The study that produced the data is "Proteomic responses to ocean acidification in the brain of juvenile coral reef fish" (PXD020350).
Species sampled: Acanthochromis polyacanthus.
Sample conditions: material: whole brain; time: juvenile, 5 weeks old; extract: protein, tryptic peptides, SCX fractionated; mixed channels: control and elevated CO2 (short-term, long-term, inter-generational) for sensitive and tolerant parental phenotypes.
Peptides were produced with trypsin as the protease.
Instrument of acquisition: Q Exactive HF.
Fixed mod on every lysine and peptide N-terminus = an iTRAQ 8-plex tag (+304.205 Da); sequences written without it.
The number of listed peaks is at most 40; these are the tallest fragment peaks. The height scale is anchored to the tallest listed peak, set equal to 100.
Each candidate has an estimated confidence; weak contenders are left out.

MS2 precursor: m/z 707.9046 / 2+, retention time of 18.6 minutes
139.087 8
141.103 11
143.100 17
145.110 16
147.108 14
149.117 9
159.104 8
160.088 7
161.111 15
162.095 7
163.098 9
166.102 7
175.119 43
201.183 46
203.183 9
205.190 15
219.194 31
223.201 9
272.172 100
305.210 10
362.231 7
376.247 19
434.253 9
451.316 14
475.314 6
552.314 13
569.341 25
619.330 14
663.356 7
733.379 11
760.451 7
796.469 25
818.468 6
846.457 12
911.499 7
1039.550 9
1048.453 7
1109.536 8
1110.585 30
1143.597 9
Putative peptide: AQDGGIPPLSR 90%
Modifications: only the fixed ones; Molecular formula: C54[13C]7H103N18[15N]O19; Precursor error: +4.5 ppm; Intensity explained: 30%; Bonds covered: 6 of 10; Protein's organism: Acanthochromis polyacanthus; Order taken from the database: P7-S10
Annotated peaks:
ion	m/z
y1	175.12
cleaved tag	305.21
b1	376.25
y5-NH3	552.31
y5	569.34
b3	619.33
b5	733.38
y8	796.47
a6	818.47
b6	846.46
y9	911.50
y10	1039.55